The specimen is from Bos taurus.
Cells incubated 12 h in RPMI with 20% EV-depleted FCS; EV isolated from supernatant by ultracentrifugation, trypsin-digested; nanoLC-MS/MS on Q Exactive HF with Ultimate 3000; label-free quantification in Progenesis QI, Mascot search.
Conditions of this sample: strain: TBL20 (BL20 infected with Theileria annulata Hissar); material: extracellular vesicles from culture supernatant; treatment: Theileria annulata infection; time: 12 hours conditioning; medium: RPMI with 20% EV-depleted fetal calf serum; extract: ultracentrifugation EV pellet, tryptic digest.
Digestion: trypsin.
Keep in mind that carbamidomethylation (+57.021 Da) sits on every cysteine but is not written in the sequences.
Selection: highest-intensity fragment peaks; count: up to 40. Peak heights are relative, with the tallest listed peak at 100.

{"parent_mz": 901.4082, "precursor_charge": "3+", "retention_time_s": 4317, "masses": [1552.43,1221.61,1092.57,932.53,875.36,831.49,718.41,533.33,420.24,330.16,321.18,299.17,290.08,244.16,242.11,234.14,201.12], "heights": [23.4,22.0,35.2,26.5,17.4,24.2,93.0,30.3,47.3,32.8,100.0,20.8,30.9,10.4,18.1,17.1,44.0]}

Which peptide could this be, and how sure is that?
#1 TVELSDDDFLGECECTLGQIVSSK - 99%

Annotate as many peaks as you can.
y2 234.14
y3 321.18
y4 420.24
y5 533.33
y7 718.41
y8 831.49
y9 932.53
y10 1092.57
y11 1221.61
b2 201.12
b3 330.16
b8 875.36
int. EC 290.08
int. LGQ 299.17

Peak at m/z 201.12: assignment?
The peak at m/z 201.12 comes from b2, that is, the first 2 residues (TV), charge 1+.

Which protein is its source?
Copine-3 (CPNE3, A5PJY9), residues 86 to 109.

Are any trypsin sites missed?
No missed sites.

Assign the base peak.
For m/z 321.18, the assignment is y3: the last 3 residues (SSK), charge 1+.